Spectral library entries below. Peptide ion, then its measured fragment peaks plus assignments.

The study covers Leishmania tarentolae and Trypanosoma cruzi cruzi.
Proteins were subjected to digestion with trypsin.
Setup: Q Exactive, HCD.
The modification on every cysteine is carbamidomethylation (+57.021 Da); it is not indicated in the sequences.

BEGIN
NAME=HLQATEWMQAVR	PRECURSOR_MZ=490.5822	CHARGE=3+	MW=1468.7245
Mass,Int.,Ion
102.0554,61,E immonium
104.0533,170,M immonium
109.1016,1000,
110.0715,131,H immonium
120.0810,46,
123.9887,27,
127.1120,294,
130.0506,23,
130.0653,114,
132.0809,50,
158.0926,29,y1-NH3
159.0919,557,W immonium
170.0603,38,
175.1191,151,y1
187.0868,62,
210.0255,548,
223.1554,73,a2
251.1503,127,b2
257.1608,30,y2-NH3
260.1058,25,int. MQ
261.0978,78,
267.1455,38,b5-H2O²⁺
274.1877,49,y2
279.1083,562,
345.2244,169,y3
361.1983,79,b3-H2O
379.2095,65,b3
450.2463,80,b4
455.2722,46,y4-H2O
456.2563,71,y4-NH3
473.2833,415,y4
533.2836,81,b5-H2O
551.2941,41,b5
604.3240,291,y5
662.3275,73,b6-H2O
680.3364,181,b6
790.4047,120,y6
838.4170,24,a7
866.4140,61,b7
919.4439,26,y7
END
Estimated confidence: confident, 99%

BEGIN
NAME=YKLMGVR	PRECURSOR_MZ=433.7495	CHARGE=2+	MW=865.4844
Mass,Int.,Ion
68.3116,68,
70.0660,151,
71.0865,35,
72.0818,47,V immonium
84.0814,221,K-NH3 immonium
85.1018,23,
86.0971,61,L/I immonium
97.6749,59,
98.9847,37,
112.0878,29,R-NH3 immonium
115.0873,30,
116.0710,25,
120.0812,127,
126.0919,77,
129.1026,1000,
136.0760,293,Y immonium
158.0930,36,y1-NH3
159.0929,34,
175.1194,173,y1
178.0533,27,
210.0258,34,
247.1446,32,
270.1813,47,
275.1394,38,b2-NH3
287.1498,30,
289.9540,29,
292.1659,91,b2
314.1834,29,y3-NH3
331.2087,51,y3
352.2183,34,y6²⁺
361.1981,81,
402.2457,33,
405.2491,38,b3
462.2495,166,y4
477.2676,28,
504.2572,31,
505.2614,49,
562.2803,25,
575.3343,503,y5
703.4326,37,y6
END
Estimated confidence: confident, 98%

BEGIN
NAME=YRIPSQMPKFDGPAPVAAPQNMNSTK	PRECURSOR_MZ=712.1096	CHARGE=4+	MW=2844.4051
Mass,Int.,Ion
197.1282,164,int. PV
226.1183,149,int. PQ
268.1653,203,int. APV
303.1453,54,b2-NH3
320.1714,85,b2
339.2018,68,int. APVA
340.1625,62,int. PQN
433.2557,182,b3
449.2367,74,y4
460.2182,338,y8²⁺
495.7386,44,y9²⁺
545.2732,56,int. PKFDG
580.2739,65,y5
635.7850,54,
694.3192,179,y6
695.3387,81,
745.3997,167,b6
780.9019,72,
785.8975,84,b14-H2O²⁺
794.8996,675,b14²⁺
805.3497,63,y7-NH3
811.3763,50,
822.3779,93,y7
833.4058,59,
844.4046,72,
848.4451,103,a7
876.4388,507,b7
884.3972,39,
892.9624,75,b16²⁺
902.4072,84,y8-NH3
908.9261,77,
919.4298,1000,y8
928.4832,42,b17²⁺
973.4377,56,y9-NH3
990.4719,219,y9
1044.4542,44,
1061.5037,216,y10
1156.5420,70,
1160.5682,42,y11
1270.5863,44,
END
Estimated confidence: confident, 99%

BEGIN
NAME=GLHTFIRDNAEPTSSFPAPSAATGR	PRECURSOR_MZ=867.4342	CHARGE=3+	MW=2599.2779
Mass,Int.,Ion
199.1079,33,int. PT
210.0259,32,
239.1141,23,int. HT
268.1296,46,
290.1612,57,b3-H2O
308.1714,123,b3
330.1772,79,y7²⁺
337.1508,37,
355.1609,61,
373.1706,25,int. PTSS
409.2195,46,b4
414.2234,31,y9²⁺
487.7559,21,y10²⁺
492.2442,25,
502.2302,21,
562.2947,24,y6
627.8153,87,b11²⁺
659.3472,263,y7
730.3854,83,y8
795.8862,54,
804.8922,57,b15-H2O²⁺
810.4061,22,y9-NH3
813.9047,23,b15²⁺
827.4368,1000,y9
878.4298,32,b16-H2O²⁺
947.4509,26,
974.5044,99,y10
1061.5366,81,y11
1085.5472,24,
1125.5732,39,b10
1147.0642,48,y22²⁺
1148.5693,71,y12
1226.6270,40,a11
1249.6125,34,y13
1254.6235,304,b11
1346.6702,105,y14
1608.7982,24,
1626.7806,21,b15
1745.8558,33,a16
1773.8485,51,b16
END
Estimated confidence: confident, 99%